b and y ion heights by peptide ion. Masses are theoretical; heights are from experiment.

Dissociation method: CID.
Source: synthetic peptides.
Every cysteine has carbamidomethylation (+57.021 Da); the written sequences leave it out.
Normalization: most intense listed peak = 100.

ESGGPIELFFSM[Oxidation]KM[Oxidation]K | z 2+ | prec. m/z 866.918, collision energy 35
274.103	1	b3
294.148	5	y2
331.125	1	b4
422.243	4	y3
428.178	1	b5
532.269	1	y8 2+
541.262	7	b6
569.279	7	y4
596.791	3	y9 2+
653.333	4	y10 2+
656.311	30	y5
670.304	19	b7
701.859	31	y11 2+
720.347	4	b13 2+
730.370	16	y12 2+
758.881	46	y13 2+
783.388	13	b8
793.865	53	b14 2+
803.379	100	y6
930.457	10	b9
950.447	35	y7
1063.531	33	y8
1077.525	11	b10
1164.557	8	b11
1192.574	27	y9
1305.658	2	y10
1311.593	3	b12
1402.711	4	y11
1439.688	6	b13
1459.732	1	y12
1516.754	1	y13
1586.723	3	b14
1603.786	1	y14

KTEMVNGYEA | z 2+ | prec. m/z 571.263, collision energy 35
219.098	5	y2
230.150	1	b2
295.154	1	b5 2+
352.176	1	b6 2+
359.193	4	b3
382.161	3	y3
439.182	10	y4
462.218	8	b8 2+
490.233	9	b4
526.740	100	b9 2+
553.225	60	y5
589.301	30	b5
652.294	6	y6
703.344	11	b6
760.366	6	b7
783.334	5	y7
912.377	1	y8
923.429	35	b8
1013.424	6	y9
1052.472	7	b9

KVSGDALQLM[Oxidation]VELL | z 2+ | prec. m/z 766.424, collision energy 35
228.171	1	b2
245.186	5	y2
315.203	1	b3
372.224	1	b4
374.229	3	y3
400.219	1	b8 2+
456.761	1	b9 2+
473.297	4	y4
487.251	5	b5
530.279	3	b10 2+
558.288	7	b6
579.813	6	b11 2+
620.332	9	y5
644.334	51	b12 2+
671.372	29	b7
700.876	100	b13 2+
733.416	14	y6
799.431	24	b8
861.475	11	y7
912.515	22	b9
974.559	4	y8
1045.596	2	y9
1059.550	18	b10
1158.619	19	b11
1160.623	3	y10
1217.645	2	y11
1287.661	23	b12
1304.677	3	y12
1400.745	1	b13
1403.745	1	y13

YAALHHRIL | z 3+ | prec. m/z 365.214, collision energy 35
132.102	1	y1
201.147	1	y3 2+
235.108	14	b2
245.186	1	y2
269.677	7	y4 2+
278.648	2	b5 2+
306.145	2	b3
338.206	7	y5 2+
347.177	1	b6 2+
394.748	5	y6 2+
401.287	3	y3
419.229	1	b4
425.228	2	b7 2+
430.267	83	y7 2+
465.785	100	y8 2+
538.346	5	y4
556.288	1	b5
675.405	1	y5
693.347	1	b6
788.489	1	y6

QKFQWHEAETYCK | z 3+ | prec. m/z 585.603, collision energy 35
257.161	1	b2
266.648	1	b4 2+
286.131	1	y4 2+
307.143	4	y2
386.171	2	y6 2+
404.229	2	b3
428.217	2	b6 2+
450.692	1	y7 2+
470.207	11	y3
492.738	2	b7 2+
519.221	40	y8 2+
528.257	1	b8 2+
532.288	2	b4
571.254	18	y4
612.261	26	y9 2+
643.302	1	b10 2+
676.290	18	y10 2+
700.297	15	y5
718.367	1	b5
724.833	4	b11 2+
749.825	100	y11 2+
771.334	31	y6
804.849	4	b12 2+
813.872	3	y12 2+
855.426	1	b6
900.377	22	y7
1037.436	2	y8
1223.515	1	y9

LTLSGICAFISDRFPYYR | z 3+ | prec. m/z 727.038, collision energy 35
215.139	3	b2
251.126	1	y3 2+
299.653	1	y4 2+
328.223	1	b3
338.182	1	y2
373.187	1	y5 2+
415.255	4	b4
451.238	3	y6 2+
472.277	2	b5
501.246	2	y3
508.751	2	y7 2+
552.267	7	y8 2+
585.361	2	b6
598.298	5	y4
608.809	2	y9 2+
682.343	5	y10 2+
717.862	50	y11 2+
717.874	50	b13 2+
745.367	2	y5
745.391	2	b7
791.408	1	b14 2+
797.877	32	y12 2+
816.428	1	b8
839.935	2	b15 2+
854.419	20	y13 2+
882.930	52	y14 2+
901.468	2	y6
921.466	1	b16 2+
926.446	81	y15 2+
963.497	3	b9
982.988	100	y16 2+
1016.495	1	y7
1033.512	15	y17 2+
1076.581	1	b10
1103.527	1	y8
1216.611	1	y9
1278.640	1	b12

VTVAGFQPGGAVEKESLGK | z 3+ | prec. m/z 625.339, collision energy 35
201.123	5	b2
267.150	1	y5 2+
300.192	2	b3
317.218	1	y3
331.198	1	y6 2+
371.229	11	b4
404.250	1	y4
428.250	2	b5
445.253	1	y8 2+
480.772	1	y9 2+
509.282	1	y10 2+
533.293	1	y5
537.793	1	y11 2+
575.319	1	b6
586.320	14	y12 2+
650.349	6	y13 2+
661.388	1	y6
703.377	1	b7
723.883	13	y14 2+
735.883	1	b15 2+
752.394	60	y15 2+
779.399	1	b16 2+
787.912	92	y16 2+
835.941	1	b17 2+
837.446	100	y17 2+
887.970	9	y18 2+
889.499	2	y8
914.473	1	b10
985.510	1	b11
1017.557	1	y10
1074.579	1	y11
1084.579	1	b12
1171.632	1	y12

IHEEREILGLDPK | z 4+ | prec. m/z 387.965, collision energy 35
126.079	1	b2 2+
147.113	14	y1
180.100	2	y3 2+
222.450	1	b5 3+
236.642	5	y4 2+
244.166	62	y2
251.150	1	b2
255.121	2	b4 2+
265.153	8	y5 2+
265.465	8	b6 3+
303.159	7	b7 3+
333.172	2	b5 2+
340.854	16	b8 3+
347.541	2	y9 3+
359.193	36	y3
359.861	29	b9 3+
390.556	1	y10 3+
397.556	13	b10 3+
397.693	13	b6 2+
435.898	69	b11 3+
442.758	1	y8 2+
454.235	100	b7 2+
468.249	5	b12 3+
472.277	21	y4
479.256	4	y12 3+
510.777	32	b8 2+
529.298	67	y5
539.288	66	b9 2+
585.330	1	y10 2+
595.830	21	b10 2+
642.382	1	y6
649.851	1	y11 2+
653.344	1	b11 2+
665.337	1	b5
718.381	1	y12 2+
794.379	1	b6

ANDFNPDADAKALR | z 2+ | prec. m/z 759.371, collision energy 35
288.203	2	y2
301.114	8	b3
359.240	7	y3
372.722	1	y7 2+
430.235	1	y8 2+
448.183	3	b4
478.762	10	y9 2+
487.335	3	y4
535.783	7	y10 2+
558.372	18	y5
562.226	10	b5
580.254	1	b11 2+
609.317	21	y11 2+
659.278	1	b6
666.831	12	y12 2+
672.315	1	b13 2+
673.399	7	y6
723.852	2	y13 2+
744.436	15	y7
774.305	2	b7
845.342	1	b8
859.463	6	y8
956.516	100	y9
960.369	5	b9
1031.406	1	b10
1070.559	22	y10
1159.501	1	b11
1217.627	2	y11
1230.539	1	b12
1332.654	1	y12
1343.623	3	b13
1446.697	1	y13

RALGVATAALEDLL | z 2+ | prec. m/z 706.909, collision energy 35
228.146	1	b2
245.186	3	y2
335.206	1	b7 2+
341.230	3	b3
360.213	2	y3
370.724	1	b8 2+
398.251	1	b4
406.243	3	b9 2+
462.785	12	b10 2+
489.255	6	y4
497.319	16	b5
527.306	7	b11 2+
568.357	10	b6
584.820	100	b12 2+
602.340	11	y5
641.362	49	b13 2+
669.404	8	b7
673.377	8	y6
740.441	16	b8
744.414	4	y7
811.478	23	b9
845.461	5	y8
916.499	7	y9
924.562	26	b10
1015.567	1	y10
1053.605	13	b11
1072.589	2	y11
1168.632	22	b12
1185.672	1	y12
1281.716	2	b13

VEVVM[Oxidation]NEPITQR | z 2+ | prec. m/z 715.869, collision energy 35
229.118	8	b2
303.178	7	y2
328.187	13	b3
404.225	40	y3
427.255	7	b4
429.227	1	y7 2+
502.745	6	y8 2+
517.309	2	y4
552.279	13	y9 2+
574.291	10	b5
601.814	36	y10 2+
614.362	100	y5
666.335	2	y11 2+
688.333	8	b6
743.405	18	y6
817.376	43	b7
857.448	32	y7
914.429	1	b8
1004.483	40	y8
1027.513	25	b9
1103.551	18	y9
1128.561	6	b10
1202.620	7	y10
1256.619	8	b11
1331.662	1	y11